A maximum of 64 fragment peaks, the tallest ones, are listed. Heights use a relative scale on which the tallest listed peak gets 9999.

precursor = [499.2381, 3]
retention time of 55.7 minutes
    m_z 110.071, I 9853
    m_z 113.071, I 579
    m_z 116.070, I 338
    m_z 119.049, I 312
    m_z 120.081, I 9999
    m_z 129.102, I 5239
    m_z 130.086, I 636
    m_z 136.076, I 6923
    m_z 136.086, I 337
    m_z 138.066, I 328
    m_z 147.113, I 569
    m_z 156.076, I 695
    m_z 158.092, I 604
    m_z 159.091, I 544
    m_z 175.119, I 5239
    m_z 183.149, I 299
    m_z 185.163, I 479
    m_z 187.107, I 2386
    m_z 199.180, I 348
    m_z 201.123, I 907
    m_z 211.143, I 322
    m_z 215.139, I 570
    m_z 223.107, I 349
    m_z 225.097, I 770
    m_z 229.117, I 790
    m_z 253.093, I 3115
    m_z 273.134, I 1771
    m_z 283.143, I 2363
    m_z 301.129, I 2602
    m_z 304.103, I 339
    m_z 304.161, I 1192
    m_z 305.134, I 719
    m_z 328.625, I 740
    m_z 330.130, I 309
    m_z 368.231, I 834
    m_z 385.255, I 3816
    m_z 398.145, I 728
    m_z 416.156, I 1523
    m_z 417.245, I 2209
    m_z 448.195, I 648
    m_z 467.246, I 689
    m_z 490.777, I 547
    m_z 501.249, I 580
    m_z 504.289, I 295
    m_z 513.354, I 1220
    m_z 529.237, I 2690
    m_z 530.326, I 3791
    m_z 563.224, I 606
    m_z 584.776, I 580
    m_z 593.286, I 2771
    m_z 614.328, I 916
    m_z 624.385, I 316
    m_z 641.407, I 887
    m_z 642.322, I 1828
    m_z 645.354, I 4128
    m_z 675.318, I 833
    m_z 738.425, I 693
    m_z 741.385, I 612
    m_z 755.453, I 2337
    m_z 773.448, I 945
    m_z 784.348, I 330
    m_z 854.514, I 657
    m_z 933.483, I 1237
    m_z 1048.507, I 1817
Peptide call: FYHDC(cam)KDLLER (0.99)
Modifications: carbamidomethylation on C5
Elemental formula: C66H98N18O20S
Mass error: -0.1 ppm
Share of listed intensity explained: 65%
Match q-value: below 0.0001
Protein match: Spectrin beta chain (MEDL_33066, A0A8S3SNE2)
Organism: Mytilus edulis
Assignments: 120.081 (F immonium); 110.071 (H immonium); 136.076 (Y immonium); 175.119 (y1); 645.354 (y5); 530.326 (y4); 253.093 (int HD); 593.286 (y9++); 301.129 (int YH); 283.143 (a2); 417.245 (y3); 1048.507 (y8); 273.134 (int YH-CO); 416.156 (int YHD); 933.483 (y7); 304.161 (y2); 773.448 (y6); 201.123 (int DL-CO); 229.117 (int DL); 225.097 (int HD-CO); 467.246 (y7++); 448.195 (b3); 563.224 (b4); 158.092 (y1-NH3); 584.776 (y9-NH3++)

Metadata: Material from Mytilus edulis was analysed. Sample conditions: material: digestive gland mitochondria; extract: phosphoprotein enrichment; treatment: hypoxia-reoxygenation (10 min anoxia, 15 min reoxygenation). The peptides result from digestion with trypsin. Tandem mass spectra were obtained on Q Exactive.